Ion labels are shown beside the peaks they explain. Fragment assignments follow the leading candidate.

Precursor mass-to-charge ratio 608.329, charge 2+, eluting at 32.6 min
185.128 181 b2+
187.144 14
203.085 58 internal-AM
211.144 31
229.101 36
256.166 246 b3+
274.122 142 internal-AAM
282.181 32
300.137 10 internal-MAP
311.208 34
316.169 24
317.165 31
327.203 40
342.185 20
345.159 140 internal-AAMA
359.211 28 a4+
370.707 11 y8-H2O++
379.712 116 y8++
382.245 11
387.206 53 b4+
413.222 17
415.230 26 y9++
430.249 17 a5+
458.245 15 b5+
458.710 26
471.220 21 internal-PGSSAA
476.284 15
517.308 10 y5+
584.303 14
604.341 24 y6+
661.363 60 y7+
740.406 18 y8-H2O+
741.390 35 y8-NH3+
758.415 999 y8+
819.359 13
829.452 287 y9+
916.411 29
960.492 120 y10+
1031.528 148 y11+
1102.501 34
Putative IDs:
1. IAAMAPGSSAAIR (confidence 99%)
Modifications: none
Calculated monoisotopic mass: 1214.6441 Da
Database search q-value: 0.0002
From protein: Serine protease (CT1447, Q8KCH4)
Organism: Chlorobaculum tepidum
Order not fixed by the main ion series: I1-A2, S9-R13

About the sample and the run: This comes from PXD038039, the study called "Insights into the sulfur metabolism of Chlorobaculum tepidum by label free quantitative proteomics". The sample was sourced from Chlorobaculum tepidum TLS. Recorded for this sample: material: extracellular sulfur globules; time: 40 hours post incubation. The proteins had been digested by trypsin. Fragmentation | HCD.